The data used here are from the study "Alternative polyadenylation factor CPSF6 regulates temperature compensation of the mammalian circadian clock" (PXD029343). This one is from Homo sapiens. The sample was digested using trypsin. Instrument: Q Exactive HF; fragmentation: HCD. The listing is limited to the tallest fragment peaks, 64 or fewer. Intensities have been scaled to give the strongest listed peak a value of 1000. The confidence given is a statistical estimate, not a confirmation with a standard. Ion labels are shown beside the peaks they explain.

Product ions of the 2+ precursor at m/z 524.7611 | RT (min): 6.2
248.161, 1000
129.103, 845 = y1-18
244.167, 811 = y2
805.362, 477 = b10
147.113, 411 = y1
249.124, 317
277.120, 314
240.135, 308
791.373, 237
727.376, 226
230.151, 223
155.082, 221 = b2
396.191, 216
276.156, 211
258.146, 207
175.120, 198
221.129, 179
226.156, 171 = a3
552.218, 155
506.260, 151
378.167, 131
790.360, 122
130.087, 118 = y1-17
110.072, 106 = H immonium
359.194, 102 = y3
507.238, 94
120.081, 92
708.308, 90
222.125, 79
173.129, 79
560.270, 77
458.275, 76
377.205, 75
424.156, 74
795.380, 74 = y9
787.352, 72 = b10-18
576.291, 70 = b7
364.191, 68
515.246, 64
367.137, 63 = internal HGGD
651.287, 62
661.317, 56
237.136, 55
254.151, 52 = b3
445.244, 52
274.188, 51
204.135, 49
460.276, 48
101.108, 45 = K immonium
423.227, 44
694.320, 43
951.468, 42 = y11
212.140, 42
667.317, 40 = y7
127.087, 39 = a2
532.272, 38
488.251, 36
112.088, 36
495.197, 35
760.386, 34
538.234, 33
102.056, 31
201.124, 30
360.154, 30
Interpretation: PGVGAGHGGDPK
ID confidence: 0.99
Other candidates: none
Modified residues: none
Chemical formula: C44H69N15O15
Calculated monoisotopic mass: 1047.5098 Da
Intensity explained: 39%
Bonds covered: 8 of 11
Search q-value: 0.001
Observed mass: 1047.508 Da